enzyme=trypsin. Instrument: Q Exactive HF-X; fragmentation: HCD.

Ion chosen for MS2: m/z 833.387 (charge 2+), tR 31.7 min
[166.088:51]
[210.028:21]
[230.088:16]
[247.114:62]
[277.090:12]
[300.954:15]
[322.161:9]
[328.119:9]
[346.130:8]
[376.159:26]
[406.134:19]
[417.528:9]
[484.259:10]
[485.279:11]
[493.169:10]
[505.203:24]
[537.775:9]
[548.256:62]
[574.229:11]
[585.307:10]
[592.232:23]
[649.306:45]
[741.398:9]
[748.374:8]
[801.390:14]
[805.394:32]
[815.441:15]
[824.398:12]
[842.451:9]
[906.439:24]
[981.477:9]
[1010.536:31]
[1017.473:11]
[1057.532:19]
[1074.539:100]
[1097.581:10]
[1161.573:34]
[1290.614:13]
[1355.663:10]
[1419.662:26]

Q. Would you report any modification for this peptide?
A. Yes. Present: oxidation on M2 and oxidation on M14.

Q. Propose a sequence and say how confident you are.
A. {"VM[Oxidation]EESPATGVTPEM[Oxidation]R": "99%"}

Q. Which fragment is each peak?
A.
  1074.539 y10
  247.114 b2
  548.256 y4
  649.306 y5
  1161.573 y11
  805.394 y7
  1010.536 y10-CH4SO
  1419.662 y13
  376.159 b3
  906.439 y8
  505.203 b4
  592.232 b5
  406.134 int(M[Oxidation]EE)
  801.390 parent-CH4SO++
  1290.614 y12
  277.090 int(M[Oxidation]E)
  574.229 b5-H2O
  1017.473 b10
  493.169 int(M[Oxidation]EES)
  1355.663 y13-CH4SO
  484.259 y4-CH4SO
  585.307 y5-CH4SO
  328.119 int(EES-H2O)
  842.451 y8-CH4SO
  322.161 y2
  741.398 y7-CH4SO
  537.775 y10++
  346.130 int(EES)
  748.374 y6

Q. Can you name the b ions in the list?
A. b2, b3, b4, b5 and b10.

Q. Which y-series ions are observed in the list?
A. y2, y4, y5, y6, y7, y8, y10, y11, y12 and y13.